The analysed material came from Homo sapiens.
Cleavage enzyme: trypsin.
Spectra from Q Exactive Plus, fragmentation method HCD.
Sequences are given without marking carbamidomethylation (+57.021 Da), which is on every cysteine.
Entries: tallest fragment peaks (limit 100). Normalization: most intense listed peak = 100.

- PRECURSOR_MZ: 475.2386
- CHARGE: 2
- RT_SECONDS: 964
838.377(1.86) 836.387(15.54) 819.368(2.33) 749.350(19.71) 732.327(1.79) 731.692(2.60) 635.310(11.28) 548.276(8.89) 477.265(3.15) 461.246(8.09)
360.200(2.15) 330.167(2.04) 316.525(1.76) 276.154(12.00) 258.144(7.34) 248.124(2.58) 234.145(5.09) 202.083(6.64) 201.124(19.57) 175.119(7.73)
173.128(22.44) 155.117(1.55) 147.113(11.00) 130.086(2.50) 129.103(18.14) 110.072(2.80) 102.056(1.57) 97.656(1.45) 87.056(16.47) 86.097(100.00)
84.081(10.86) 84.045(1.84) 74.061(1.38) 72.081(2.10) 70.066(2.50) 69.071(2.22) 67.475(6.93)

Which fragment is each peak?
175.119 [y(1) +R]; 360.200 [y(3) +AN]; 461.246 [y(4) +T]; 548.276 [y(5) +S]; 635.310 [y(6) +S]; 749.350 [y(7) +N]; 836.387 [y(8) +S]; 201.124 [b(2) +IS]; 732.327 [y(7)-17]; 819.368 [y(8)-17]; 173.128 [a(2)]; 202.083 [int SN]; 74.061 [imm(T)]; 86.097 [imm(L/I)]; 87.056 [imm(N)]

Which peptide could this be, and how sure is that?
ISNSSTANR (prob. 99%)

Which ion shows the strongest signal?
m/z 86.097 is labelled imm(L/I), which refers to the immonium ion of leucine or isoleucine.

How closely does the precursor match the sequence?
m/z (calc) = 475.2385; error = +0.2 ppm.